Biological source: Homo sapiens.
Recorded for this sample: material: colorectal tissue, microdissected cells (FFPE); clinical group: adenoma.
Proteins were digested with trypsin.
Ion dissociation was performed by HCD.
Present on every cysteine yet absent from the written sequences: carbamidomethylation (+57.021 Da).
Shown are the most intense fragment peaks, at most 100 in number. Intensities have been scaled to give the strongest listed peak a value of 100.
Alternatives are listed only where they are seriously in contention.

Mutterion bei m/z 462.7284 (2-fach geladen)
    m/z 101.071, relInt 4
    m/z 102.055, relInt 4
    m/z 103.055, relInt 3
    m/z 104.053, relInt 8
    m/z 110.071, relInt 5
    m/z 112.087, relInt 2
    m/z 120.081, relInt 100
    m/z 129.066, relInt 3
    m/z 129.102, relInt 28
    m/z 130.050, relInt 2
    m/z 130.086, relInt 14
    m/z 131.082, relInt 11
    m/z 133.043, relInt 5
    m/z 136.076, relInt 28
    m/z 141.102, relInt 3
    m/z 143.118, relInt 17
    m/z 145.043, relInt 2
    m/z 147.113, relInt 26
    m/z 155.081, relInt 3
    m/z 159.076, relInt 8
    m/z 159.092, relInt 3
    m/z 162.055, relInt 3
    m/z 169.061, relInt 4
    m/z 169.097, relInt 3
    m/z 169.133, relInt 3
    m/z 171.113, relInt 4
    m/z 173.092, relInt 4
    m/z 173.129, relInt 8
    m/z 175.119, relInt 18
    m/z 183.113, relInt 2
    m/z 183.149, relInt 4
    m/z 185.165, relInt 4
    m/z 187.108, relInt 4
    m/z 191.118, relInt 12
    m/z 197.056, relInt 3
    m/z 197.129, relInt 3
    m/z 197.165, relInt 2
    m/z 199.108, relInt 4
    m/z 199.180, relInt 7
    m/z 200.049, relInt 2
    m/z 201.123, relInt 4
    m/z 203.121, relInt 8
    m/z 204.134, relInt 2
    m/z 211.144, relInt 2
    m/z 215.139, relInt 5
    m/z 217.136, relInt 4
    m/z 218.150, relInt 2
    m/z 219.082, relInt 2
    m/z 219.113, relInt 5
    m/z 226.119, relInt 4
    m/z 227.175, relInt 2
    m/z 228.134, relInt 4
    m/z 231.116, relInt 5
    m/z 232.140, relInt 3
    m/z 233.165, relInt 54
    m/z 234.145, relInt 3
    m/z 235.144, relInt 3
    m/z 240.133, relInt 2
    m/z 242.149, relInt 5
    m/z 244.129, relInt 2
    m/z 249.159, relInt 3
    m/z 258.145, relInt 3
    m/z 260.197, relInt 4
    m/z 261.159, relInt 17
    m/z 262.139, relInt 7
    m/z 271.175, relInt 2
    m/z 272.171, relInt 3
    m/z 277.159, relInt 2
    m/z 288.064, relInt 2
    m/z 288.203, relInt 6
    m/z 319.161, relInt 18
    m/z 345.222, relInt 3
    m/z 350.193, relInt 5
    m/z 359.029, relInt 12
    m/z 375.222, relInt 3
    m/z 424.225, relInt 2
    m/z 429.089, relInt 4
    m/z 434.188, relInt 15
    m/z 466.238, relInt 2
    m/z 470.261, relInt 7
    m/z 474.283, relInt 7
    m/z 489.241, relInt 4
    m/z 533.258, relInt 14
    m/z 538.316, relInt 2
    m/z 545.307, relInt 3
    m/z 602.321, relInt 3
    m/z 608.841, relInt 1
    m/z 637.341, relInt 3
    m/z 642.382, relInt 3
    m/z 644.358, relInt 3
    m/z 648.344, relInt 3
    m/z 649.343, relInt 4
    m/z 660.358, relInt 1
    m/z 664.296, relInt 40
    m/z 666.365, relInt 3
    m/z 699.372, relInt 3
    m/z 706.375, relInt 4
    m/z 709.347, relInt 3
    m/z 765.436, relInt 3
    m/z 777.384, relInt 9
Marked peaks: 120.081 [F immonium]; 233.165 [a2]; 664.296 [y6]; 129.102 [y1-H2O]; 147.113 [y1]; 319.161 [y3]; 261.159 [b2]; 434.188 [y4]; 130.086 [y1-NH3]; 533.258 [y5]; 777.384 [y7]; 203.121 [internal-MV-CO]; 104.053 [M immonium]; 262.139 [y2]; 231.116 [internal-MV]; 244.129 [y2-H2O]
Proposed peptides: {"FLMVDGDK": "99%"}
Mods: none; Precursor mass error: -0.0 ppm; Explained intensity: 50%; Bond coverage: 7 of 7; Order not shown by the fragments: none